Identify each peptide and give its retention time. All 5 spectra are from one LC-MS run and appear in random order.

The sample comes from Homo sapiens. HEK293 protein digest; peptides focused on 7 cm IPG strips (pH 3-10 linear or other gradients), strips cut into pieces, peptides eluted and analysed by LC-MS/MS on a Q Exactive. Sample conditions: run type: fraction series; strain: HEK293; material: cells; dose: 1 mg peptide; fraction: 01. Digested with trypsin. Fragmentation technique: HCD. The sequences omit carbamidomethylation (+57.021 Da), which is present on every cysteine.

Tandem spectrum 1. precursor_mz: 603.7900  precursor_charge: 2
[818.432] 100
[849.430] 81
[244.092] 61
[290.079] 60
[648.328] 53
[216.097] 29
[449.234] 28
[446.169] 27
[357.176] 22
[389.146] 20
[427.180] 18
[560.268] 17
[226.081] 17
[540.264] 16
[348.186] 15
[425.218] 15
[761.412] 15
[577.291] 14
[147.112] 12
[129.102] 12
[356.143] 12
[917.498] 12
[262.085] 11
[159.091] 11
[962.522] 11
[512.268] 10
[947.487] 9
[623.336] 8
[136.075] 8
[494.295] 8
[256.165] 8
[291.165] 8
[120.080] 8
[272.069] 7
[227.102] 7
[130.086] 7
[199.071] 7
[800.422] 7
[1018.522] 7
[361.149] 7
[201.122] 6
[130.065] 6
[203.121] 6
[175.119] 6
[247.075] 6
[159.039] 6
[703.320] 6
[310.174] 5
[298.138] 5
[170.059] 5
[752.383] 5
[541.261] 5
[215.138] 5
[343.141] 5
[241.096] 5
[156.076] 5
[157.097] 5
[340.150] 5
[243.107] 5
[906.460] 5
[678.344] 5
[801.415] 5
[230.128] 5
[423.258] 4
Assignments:
m/z 147.112: y1
m/z 291.165: y3
m/z 348.186: y4
m/z 449.234: y5
m/z 577.291: y6
m/z 648.328: y7
m/z 761.412: y8
m/z 818.432: y9
m/z 917.498: y10
m/z 159.039: b1
m/z 290.079: b2
m/z 389.146: b3
m/z 446.169: b4
m/z 129.102: y1-H2O
m/z 130.086: y1-NH3
m/z 560.268: y6-NH3
m/z 800.422: y9-H2O
m/z 272.069: b2-H2O
m/z 262.085: a2
m/z 361.149: a3
m/z 157.097: internal VG
Rank 1: (carb)-DMVGIAQTGSGK
Confidence: 0.99
Probable co-eluting peptide: NEIPEEALYK [z=2] - b2 244.092, y2 310.174, b3 357.176, y3 423.258, y4 494.295, y5 623.336, y6 752.383, y7 849.430
Elution time: 30.8 minutes

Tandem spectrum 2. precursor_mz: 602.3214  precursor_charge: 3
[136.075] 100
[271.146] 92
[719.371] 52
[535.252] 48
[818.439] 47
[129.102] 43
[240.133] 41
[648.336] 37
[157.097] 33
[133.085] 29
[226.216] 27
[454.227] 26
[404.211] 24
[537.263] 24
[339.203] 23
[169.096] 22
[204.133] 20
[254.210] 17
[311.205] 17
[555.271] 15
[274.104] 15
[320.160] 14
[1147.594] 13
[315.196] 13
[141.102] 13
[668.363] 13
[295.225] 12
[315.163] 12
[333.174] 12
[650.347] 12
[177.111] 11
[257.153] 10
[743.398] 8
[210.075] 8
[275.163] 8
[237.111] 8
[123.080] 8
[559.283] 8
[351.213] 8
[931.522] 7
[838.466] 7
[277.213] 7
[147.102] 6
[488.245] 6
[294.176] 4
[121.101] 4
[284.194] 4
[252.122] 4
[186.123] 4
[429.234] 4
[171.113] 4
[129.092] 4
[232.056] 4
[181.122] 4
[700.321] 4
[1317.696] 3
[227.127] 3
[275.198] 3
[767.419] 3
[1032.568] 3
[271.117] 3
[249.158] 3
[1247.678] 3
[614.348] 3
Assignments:
m/z 204.133: y2
m/z 333.174: y3
m/z 404.211: y4
m/z 535.252: y5
m/z 648.336: y6
m/z 719.371: y7
m/z 818.439: y8
m/z 931.522: y9
m/z 1032.568: y10
m/z 1147.594: y11
m/z 1317.696: y13
m/z 743.398: y15++
m/z 157.097: b1
m/z 320.160: b2
m/z 488.245: b4
m/z 559.283: b5
m/z 186.123: y2-H2O
m/z 315.163: y3-H2O
m/z 650.347: y13-H2O++
m/z 129.102: a1
m/z 141.102: internal PA-CO
m/z 169.096: internal PA
m/z 171.113: internal AV
m/z 240.133: internal PAA
m/z 284.194: internal IVA
m/z 339.203: internal PAAV
m/z 429.234: internal VDTI
m/z 454.227: internal PAAVD
m/z 555.271: internal PAAVDT
m/z 136.075: imm(Y)
Rank 1: (carb)-LYPAAVDTIVAIMAEGK
Confidence: 0.99
Elution time: 204.8 minutes

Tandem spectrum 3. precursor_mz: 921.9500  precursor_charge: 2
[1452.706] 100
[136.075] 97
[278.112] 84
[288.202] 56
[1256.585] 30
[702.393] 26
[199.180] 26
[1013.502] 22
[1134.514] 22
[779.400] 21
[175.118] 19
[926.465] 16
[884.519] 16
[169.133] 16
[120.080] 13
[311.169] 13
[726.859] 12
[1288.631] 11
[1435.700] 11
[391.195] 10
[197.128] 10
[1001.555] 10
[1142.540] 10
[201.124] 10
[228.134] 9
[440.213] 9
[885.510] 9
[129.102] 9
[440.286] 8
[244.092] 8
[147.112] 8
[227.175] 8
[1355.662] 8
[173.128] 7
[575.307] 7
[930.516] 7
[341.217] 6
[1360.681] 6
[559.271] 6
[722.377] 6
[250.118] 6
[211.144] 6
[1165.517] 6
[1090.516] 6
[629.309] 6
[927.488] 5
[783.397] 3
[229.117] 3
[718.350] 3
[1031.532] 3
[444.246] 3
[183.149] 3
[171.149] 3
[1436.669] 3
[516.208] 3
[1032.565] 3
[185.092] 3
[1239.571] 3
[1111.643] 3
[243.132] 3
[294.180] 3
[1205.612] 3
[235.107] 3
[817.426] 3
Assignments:
m/z 175.118: y1
m/z 288.202: y2
m/z 575.307: y5
m/z 722.377: y6
m/z 779.400: y7
m/z 926.465: y8
m/z 1013.502: y9
m/z 1142.540: y10
m/z 1256.585: y11
m/z 1355.662: y12
m/z 1452.706: y13
m/z 726.859: y13++
m/z 783.397: y14++
m/z 278.112: b2
m/z 391.195: b3
m/z 1239.571: y11-NH3
m/z 718.350: y13-NH3++
m/z 250.118: a2
m/z 169.133: internal PV-CO
m/z 183.149: internal LP-CO
m/z 197.128: internal PV
m/z 201.124: internal DL-CO
m/z 211.144: internal LP
m/z 229.117: internal DL
m/z 235.107: internal SF
m/z 244.092: internal NE
m/z 311.169: internal PVN
m/z 440.213: internal PVNE
m/z 120.080: imm(F)
m/z 136.075: imm(Y)
Rank 1: (carb)-AYLPVNESFGFTADLR
Confidence: 0.99
Elution time: 143.6 minutes

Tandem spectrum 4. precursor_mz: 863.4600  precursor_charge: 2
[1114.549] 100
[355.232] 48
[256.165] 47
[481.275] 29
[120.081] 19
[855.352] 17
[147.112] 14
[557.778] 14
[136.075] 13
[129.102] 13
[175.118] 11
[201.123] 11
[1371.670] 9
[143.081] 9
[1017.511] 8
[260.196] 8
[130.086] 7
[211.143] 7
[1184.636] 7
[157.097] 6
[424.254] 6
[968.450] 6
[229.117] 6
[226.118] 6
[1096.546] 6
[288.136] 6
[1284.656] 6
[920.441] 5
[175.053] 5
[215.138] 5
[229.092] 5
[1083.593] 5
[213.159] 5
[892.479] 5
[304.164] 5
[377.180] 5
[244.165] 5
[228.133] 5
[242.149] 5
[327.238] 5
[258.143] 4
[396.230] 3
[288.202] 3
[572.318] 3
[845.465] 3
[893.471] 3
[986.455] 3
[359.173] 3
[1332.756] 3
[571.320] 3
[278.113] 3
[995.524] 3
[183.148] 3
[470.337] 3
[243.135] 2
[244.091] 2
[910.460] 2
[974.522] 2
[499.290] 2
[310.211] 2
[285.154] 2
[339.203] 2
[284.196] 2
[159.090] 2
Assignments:
m/z 147.112: y1
m/z 260.196: y2
m/z 920.441: y8
m/z 1114.549: y10
m/z 557.778: y10++
m/z 1284.656: y12
m/z 143.081: b1
m/z 256.165: b2
m/z 355.232: b3
m/z 499.290: b5
m/z 129.102: y1-H2O
m/z 130.086: y1-NH3
m/z 1096.546: y10-H2O
m/z 424.254: b4-H2O
m/z 481.275: b5-H2O
m/z 327.238: a3
m/z 183.148: internal LP-CO
m/z 201.123: internal DL-CO
m/z 211.143: internal LP
m/z 213.159: internal LV
m/z 229.117: internal DL
m/z 244.091: internal QD
m/z 258.143: internal SGL
m/z 159.090: imm(W)
Rank 1: (carb)-VLVSGLPPSGSWQDLK
Confidence: 0.99
Elution time: 129.9 minutes

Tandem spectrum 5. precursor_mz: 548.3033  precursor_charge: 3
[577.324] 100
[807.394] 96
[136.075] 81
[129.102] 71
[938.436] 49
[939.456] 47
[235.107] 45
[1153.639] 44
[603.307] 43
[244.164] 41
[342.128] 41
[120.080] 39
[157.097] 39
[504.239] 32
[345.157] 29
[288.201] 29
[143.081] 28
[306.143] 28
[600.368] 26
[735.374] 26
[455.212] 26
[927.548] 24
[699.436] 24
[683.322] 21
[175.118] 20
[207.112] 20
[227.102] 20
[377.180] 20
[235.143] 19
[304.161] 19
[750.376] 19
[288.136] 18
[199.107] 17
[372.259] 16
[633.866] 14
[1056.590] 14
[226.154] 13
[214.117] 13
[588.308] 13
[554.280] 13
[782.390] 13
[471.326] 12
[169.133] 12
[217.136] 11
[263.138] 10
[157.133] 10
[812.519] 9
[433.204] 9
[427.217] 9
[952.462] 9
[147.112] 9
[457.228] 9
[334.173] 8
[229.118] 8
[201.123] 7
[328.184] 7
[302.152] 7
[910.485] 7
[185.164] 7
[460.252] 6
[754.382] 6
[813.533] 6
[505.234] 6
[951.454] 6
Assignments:
m/z 147.112: y1
m/z 244.164: y2
m/z 372.259: y3
m/z 471.326: y4
m/z 600.368: y5
m/z 699.436: y6
m/z 812.519: y7
m/z 927.548: y8
m/z 1056.590: y9
m/z 1153.639: y10
m/z 577.324: y10++
m/z 633.866: y11++
m/z 143.081: b1
m/z 306.143: b2
m/z 377.180: b3
m/z 129.102: y1-H2O
m/z 226.154: y2-H2O
m/z 288.136: b2-H2O
m/z 328.184: internal DLV
m/z 342.128: internal PED
m/z 455.212: internal LPED
m/z 457.228: internal EDLV
m/z 554.280: internal PEDLV
m/z 683.322: internal PEDLVE
m/z 136.075: imm(Y)
Rank 1: (carb)-VYALPEDLVEVKPK
Confidence: 0.99
Elution time: 105.8 minutes